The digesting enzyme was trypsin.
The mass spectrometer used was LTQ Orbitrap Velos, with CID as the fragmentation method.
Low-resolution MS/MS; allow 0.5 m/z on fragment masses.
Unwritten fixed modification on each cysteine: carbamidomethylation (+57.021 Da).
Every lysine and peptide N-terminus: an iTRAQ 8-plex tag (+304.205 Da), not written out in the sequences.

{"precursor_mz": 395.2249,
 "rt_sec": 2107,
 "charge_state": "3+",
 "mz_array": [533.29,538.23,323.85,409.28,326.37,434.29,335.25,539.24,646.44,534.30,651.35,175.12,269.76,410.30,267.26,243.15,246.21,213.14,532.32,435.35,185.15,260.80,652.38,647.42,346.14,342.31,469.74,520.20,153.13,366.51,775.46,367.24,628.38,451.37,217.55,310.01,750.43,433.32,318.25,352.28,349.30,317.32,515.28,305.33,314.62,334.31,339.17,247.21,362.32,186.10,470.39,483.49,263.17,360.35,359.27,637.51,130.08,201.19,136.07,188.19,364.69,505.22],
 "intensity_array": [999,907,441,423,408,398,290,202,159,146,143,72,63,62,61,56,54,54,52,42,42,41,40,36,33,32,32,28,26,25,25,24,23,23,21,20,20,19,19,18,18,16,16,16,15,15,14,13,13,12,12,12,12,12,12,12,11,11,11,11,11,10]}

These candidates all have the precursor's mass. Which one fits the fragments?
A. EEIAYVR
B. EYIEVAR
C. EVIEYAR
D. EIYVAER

Option C.

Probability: 99%
Peaks accounted for: 533.29 (b2); 538.23 (y4); 323.85 (b3^2); 409.28 (y3); 326.37 (y5^2); 434.29 (b1); 539.24 (y4 13C); 646.44 (b3); 534.30 (b2 13C); 651.35 (y5); 175.12 (y1); 269.76 (y4^2); 410.30 (y3 13C); 246.21 (y2); 435.35 (b1 13C); 652.38 (y5 13C); 647.42 (b3 13C); 469.74 (b5^2); 775.46 (b4); 628.38 (b3-18); 750.43 (y6)